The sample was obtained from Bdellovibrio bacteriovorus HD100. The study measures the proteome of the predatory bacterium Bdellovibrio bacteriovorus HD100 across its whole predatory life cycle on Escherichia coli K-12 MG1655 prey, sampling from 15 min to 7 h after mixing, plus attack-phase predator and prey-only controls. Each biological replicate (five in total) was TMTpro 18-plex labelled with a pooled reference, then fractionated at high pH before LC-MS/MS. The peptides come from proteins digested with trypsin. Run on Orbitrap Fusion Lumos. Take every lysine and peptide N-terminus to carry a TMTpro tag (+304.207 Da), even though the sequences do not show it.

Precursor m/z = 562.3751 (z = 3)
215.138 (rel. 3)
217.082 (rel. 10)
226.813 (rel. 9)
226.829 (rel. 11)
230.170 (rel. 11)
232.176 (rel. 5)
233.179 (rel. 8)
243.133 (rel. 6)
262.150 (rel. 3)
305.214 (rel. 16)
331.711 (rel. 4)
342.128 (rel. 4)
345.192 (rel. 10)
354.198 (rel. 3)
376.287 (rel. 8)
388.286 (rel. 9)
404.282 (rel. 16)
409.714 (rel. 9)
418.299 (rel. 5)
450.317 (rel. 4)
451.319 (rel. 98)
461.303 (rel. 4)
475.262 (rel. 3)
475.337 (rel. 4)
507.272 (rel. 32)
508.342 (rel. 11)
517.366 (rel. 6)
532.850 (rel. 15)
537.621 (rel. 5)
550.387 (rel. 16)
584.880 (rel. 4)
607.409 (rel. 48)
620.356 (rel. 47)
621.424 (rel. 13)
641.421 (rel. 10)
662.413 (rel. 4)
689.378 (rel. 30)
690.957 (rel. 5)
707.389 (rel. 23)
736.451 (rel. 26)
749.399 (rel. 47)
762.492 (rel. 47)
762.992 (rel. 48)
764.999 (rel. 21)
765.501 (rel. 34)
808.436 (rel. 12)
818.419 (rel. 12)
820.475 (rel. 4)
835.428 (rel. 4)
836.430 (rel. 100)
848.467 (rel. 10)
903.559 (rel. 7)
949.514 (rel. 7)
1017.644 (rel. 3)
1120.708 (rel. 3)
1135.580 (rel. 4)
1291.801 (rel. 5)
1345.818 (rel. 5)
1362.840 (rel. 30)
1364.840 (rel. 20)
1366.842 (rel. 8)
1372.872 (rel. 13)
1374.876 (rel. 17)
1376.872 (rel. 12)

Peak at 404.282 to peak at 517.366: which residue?
The gap comes to 113.084. The residue that fits is leucine or isoleucine (L/I), residue mass 113.084.

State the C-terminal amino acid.
Lysine, written K.

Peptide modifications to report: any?
The answer is no.

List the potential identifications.
VLKDLGK [confident, 99%]

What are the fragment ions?
305.214 -> tag ion, 376.287 -> a1, 404.282 -> b1, 451.319 -> y1, 475.337 -> b3^2+, 508.342 -> y2, 517.366 -> b2, 532.850 -> b4^2+, 584.880 -> y5^2+, 621.424 -> y3, 641.421 -> y6^2+, 736.451 -> y4
Another precursor seems to contribute: SDLSELEGVK (3+), giving 507.272 -> b2, 550.387 -> y2, 607.409 -> y3, 620.356 -> b3, 707.389 -> b4, 836.430 -> b5, 949.514 -> b6, 1135.580 -> b8